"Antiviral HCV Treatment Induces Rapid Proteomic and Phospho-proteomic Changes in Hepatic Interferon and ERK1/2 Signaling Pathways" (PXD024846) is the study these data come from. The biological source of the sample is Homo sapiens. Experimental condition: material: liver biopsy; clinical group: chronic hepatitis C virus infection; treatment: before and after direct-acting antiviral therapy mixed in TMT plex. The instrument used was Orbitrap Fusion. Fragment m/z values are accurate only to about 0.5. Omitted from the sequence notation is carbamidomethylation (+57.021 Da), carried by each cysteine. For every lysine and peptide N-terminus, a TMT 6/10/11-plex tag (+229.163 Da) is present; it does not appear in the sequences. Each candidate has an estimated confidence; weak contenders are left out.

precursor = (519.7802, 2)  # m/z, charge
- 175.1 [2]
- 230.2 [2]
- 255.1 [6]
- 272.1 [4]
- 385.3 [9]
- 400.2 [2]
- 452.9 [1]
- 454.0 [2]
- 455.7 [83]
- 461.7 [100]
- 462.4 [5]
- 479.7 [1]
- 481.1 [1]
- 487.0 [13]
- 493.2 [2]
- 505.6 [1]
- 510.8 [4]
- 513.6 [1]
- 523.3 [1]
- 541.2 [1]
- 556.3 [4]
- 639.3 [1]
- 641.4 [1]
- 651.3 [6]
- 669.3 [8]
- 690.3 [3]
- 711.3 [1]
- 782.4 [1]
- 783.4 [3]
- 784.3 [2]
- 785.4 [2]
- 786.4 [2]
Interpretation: GISS(+79.97)LPR
Match probability: 95%
Alternatives: none in contention
Molecular formula: C39[13C]4H77N11[15N]O15P
Calculated mass: 1037.5474 Da
Matched intensity: 18%
Species: Homo sapiens
Observed mass: 1037.546 Da
Residues whose order the peaks leave open: G1-S3, P6-R7
What each peak is: 272.1 = y2, 385.3 = y3, 487.0 = b3, 255.1 = y2-NH3, 541.2 = y5-H3PO4, 556.3 = b4-H3PO4, 669.3 = b5-H3PO4, 510.8 = p-H2O²⁺